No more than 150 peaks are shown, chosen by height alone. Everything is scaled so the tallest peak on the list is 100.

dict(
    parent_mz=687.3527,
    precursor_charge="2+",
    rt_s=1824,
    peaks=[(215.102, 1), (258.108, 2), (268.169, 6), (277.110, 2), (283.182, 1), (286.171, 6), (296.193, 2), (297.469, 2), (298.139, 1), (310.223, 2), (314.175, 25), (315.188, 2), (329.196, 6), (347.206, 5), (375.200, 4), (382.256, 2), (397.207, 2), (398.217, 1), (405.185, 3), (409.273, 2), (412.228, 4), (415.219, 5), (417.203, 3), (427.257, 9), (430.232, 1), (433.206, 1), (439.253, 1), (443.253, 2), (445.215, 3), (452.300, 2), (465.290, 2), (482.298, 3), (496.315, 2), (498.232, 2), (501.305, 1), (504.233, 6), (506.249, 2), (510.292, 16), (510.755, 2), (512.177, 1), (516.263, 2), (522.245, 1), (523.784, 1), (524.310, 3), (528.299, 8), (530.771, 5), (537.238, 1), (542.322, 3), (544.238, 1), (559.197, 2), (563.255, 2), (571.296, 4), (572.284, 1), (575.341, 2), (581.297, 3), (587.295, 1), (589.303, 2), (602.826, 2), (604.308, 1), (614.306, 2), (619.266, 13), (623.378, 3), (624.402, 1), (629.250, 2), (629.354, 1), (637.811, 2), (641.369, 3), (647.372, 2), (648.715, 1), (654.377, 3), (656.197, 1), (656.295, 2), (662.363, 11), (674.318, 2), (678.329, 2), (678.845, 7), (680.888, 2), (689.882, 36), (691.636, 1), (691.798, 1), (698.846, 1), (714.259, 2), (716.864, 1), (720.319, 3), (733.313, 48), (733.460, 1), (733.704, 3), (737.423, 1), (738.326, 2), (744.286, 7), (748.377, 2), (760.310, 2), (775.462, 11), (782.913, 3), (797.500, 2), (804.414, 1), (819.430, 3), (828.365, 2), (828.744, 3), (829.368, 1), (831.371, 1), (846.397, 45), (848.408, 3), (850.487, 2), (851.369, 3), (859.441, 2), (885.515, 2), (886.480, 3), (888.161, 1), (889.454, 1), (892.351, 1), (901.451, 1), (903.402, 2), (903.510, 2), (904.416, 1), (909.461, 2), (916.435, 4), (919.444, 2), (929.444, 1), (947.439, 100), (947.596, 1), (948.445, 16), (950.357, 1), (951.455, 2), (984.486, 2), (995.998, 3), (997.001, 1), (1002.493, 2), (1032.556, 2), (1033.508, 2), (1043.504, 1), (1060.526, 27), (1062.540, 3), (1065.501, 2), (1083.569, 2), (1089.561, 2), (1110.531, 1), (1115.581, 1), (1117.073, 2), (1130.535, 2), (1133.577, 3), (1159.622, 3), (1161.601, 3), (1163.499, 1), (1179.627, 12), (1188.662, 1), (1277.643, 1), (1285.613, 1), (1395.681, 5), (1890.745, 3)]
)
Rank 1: VDVITINDEEAR (prob. 99%)
Elemental formula: C57H96N16O23; Calculated monoisotopic mass: 1372.6834 Da; Precursor mass error: +5.4 ppm; Bond coverage: 9 of 11; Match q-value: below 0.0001; Order not fixed by the main ion series: E10-R12
Labelled peaks: {"375.200": "y3", "504.233": "y4", "619.266": "y5", "733.313": "y6", "846.397": "y7", "947.439": "y8", "1060.526": "y9", "530.771": "y9^2", "637.811": "y11^2", "215.102": "b2", "314.175": "b3", "427.257": "b4", "528.299": "b5", "929.444": "y8-H2O", "1043.504": "y9-NH3", "522.245": "y9-NH3^2", "571.296": "y10-H2O^2", "510.292": "b5-H2O", "623.378": "b6-H2O", "737.423": "b7-H2O", "1110.531": "b10-H2O", "286.171": "a3", "678.845": "parent-NH3^2", "948.445": "y8+i"}

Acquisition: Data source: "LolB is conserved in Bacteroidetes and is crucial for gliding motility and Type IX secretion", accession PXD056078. Species: Flavobacterium johnsoniae. Protease used: trypsin. The instrument was timsTOF Pro.